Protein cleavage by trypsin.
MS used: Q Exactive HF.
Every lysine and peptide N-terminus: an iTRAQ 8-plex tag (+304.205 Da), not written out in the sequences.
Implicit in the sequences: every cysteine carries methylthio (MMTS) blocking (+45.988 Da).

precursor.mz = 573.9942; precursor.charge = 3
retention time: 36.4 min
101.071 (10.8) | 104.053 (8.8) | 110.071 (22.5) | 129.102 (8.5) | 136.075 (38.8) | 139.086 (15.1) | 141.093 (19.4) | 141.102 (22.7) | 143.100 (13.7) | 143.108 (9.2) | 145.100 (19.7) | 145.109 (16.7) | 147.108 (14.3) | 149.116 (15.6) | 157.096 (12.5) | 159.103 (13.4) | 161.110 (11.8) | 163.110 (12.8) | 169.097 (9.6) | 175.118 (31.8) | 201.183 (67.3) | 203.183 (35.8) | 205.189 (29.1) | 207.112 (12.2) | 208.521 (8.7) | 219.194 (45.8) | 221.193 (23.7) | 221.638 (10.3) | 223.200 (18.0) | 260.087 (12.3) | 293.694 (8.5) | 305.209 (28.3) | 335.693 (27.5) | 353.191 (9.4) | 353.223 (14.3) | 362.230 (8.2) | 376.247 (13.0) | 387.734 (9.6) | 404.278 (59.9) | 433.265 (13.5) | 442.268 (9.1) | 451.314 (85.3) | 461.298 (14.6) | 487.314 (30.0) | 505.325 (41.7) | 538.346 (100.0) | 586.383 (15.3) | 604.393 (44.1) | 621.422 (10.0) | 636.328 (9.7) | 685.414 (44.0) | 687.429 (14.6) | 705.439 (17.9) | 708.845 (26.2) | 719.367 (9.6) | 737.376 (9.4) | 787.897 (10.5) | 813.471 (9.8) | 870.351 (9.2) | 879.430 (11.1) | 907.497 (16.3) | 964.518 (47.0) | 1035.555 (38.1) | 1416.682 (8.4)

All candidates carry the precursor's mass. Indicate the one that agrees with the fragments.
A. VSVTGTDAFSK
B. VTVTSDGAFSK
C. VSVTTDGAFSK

The peptide is VTVTSDGAFSK (B). Looking at matched b and y ions, we get 6 for A, 11 for B and 8 for C.

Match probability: 99%
Fragment assignments: y1 = 451.314; y2 = 538.346; y3 = 685.414; y5 = 813.471; b1 = 404.278; b2 = 505.325; b3 = 604.393; b4 = 705.439; b6 = 907.497; b7 = 964.518; b8 = 1035.555; b2-H2O = 487.314; b3-H2O = 586.383; b4-H2O = 687.429; internal SDG = 260.087; whole tag = 305.209